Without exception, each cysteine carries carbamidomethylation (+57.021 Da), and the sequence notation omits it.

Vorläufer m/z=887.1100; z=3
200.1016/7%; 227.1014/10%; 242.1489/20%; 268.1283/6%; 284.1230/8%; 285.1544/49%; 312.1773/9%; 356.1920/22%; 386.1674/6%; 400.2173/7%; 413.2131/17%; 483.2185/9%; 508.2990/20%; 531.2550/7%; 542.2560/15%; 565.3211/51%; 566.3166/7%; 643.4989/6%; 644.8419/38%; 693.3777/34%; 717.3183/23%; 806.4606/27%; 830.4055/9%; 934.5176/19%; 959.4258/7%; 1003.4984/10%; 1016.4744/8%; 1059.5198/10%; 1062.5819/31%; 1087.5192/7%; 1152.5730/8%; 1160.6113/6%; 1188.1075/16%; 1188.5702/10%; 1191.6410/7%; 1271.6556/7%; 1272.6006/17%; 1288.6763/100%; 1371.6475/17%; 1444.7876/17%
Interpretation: [Carbamyl]-IQAGEIGEMKDGVPEGAQLQGPVHR
Posterior probability: 99%
Modified residues: carbamylation on the N-terminus | Molecular formula: C112H183N35O38S | Precursor error: -3.8 ppm | Matched intensity: 81% | Organism: Homo sapiens
Annotated peaks:
- 1288.6763: y12
- 565.3211: y5
- 285.1544: b2
- 644.8419: y12²⁺
- 693.3777: y6
- 1062.5819: y10
- 806.4606: y7
- 356.1920: b3
- 508.2990: y4
- 242.1489: int QL
- 934.5176: y8
- 1371.6475: b13
- 1272.6006: b12
- 413.2131: b4
- 1188.1075: y23²⁺
- 542.2560: b5
- 227.1014: int PE
- 312.1773: y2
- 483.2185: int PEGAQ
- 284.1230: int PEG
- 1152.5730: y22²⁺
- 1271.6556: y12-NH3
- 200.1016: int QA
- 400.2173: int KDGV
- 386.1674: int QAGE
- 268.1283: b2-NH3

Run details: The material is from Homo sapiens. Conditions of this sample: material: cultured cells; fraction: HILIC fraction 13. The peptides result from digestion with trypsin. The data were collected using HCD fragmentation.